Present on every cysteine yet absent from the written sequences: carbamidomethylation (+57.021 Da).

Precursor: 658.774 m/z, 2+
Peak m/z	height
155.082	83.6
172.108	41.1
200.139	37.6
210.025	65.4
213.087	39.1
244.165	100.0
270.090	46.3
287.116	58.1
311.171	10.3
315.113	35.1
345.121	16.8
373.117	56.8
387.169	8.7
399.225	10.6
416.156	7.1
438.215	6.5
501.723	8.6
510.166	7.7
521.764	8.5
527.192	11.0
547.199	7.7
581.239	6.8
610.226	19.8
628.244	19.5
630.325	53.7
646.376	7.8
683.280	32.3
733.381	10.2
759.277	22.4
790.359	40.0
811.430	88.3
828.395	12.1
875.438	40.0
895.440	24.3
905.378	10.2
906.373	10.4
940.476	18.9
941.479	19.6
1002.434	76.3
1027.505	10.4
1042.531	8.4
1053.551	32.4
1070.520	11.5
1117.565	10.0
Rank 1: [Delta:H(2)C(2)]-QCPDCPSAMPK
Assignment confidence: good
Modified residues: an acetaldehyde adduct on the N-terminus
Calculated monoisotopic mass: 1315.5359 Da
Share of listed intensity explained: 48%
Organism: Salmo salar
Observed mass: 1315.533 Da
Matched peaks:
* 244.165 = y2
* 155.082 = b1
* 1002.434 = y9
* 287.116 = a2
* 373.117 = internal CPD
* 630.325 = y6
* 790.359 = y7
* 315.113 = b2
* 628.244 = internal PDCPSA
* 345.121 = internal CPS
* 527.192 = b4
* 906.373 = y8 M+1
* 905.378 = y8
* 387.169 = y7-17^2
* 501.723 = y9^2
* 510.166 = b4-17

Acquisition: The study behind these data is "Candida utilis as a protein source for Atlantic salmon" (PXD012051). The sample originates from Salmo salar. Sample details: material: blood plasma. Enzymatic digestion was performed using trypsin. MS/MS acquired on Q Exactive.